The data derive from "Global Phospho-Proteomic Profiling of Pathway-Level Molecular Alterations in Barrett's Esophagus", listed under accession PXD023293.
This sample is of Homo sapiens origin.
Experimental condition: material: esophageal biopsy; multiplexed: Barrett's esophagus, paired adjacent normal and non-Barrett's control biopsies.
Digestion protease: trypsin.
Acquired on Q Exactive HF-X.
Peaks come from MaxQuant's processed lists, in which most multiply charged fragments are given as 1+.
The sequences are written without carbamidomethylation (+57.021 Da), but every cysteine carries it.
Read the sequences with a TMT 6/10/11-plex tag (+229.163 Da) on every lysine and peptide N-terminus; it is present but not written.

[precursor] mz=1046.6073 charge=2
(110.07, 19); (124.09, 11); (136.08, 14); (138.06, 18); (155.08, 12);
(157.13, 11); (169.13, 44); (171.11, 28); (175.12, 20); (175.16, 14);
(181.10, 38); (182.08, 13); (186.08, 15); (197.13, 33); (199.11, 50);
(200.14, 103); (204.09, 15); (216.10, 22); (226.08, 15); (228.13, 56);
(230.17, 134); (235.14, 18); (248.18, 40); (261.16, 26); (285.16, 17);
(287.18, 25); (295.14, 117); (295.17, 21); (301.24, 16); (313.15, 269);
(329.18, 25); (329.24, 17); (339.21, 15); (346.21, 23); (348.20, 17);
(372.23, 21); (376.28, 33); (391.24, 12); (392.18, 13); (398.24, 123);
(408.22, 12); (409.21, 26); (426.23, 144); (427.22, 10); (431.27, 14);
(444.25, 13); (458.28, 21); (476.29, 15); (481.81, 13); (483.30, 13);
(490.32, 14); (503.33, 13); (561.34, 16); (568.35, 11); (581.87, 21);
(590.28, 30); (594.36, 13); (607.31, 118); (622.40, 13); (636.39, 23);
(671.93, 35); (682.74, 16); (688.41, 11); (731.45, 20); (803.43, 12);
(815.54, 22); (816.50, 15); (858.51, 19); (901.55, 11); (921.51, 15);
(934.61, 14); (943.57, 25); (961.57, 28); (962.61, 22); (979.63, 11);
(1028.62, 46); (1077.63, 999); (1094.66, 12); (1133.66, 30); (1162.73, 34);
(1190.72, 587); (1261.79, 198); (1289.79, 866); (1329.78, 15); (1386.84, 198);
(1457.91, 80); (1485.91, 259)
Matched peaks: {"182.08": "y1", "295.17": "y2", "409.21": "y3", "607.31": "y5", "803.43": "y7", "329.24": "b1", "458.28": "b2", "815.54": "b3", "962.61": "b4", "1077.63": "b5", "1190.72": "b6", "1289.79": "b7", "1386.84": "b8", "1485.91": "b9", "392.18": "y3-17", "590.28": "y5-17", "636.39": "b7-18^2+", "301.24": "a1", "934.61": "a4", "1162.73": "a6", "1261.79": "a7", "1457.91": "a9", "169.13": "VP-28 internal", "171.11": "PT-28 internal", "181.10": "PT-18 internal", "197.13": "VP internal", "199.11": "PT internal", "200.14": "NL-28 internal", "216.10": "TN internal", "228.13": "NL internal", "295.14": "PTN-18 internal", "313.15": "PTN internal", "329.18": "TNL internal", "426.23": "PTNL internal", "136.08": "immonium Y", "230.17": "whole tag"}
Candidate: VEKFDLVPVPTNLY, 99%
Modified residues: only the fixed ones
Monoisotopic mass: 2091.2022 Da
From protein: Gelsolin (GSN, P06396)
Precursor neutral mass: 2091.200 Da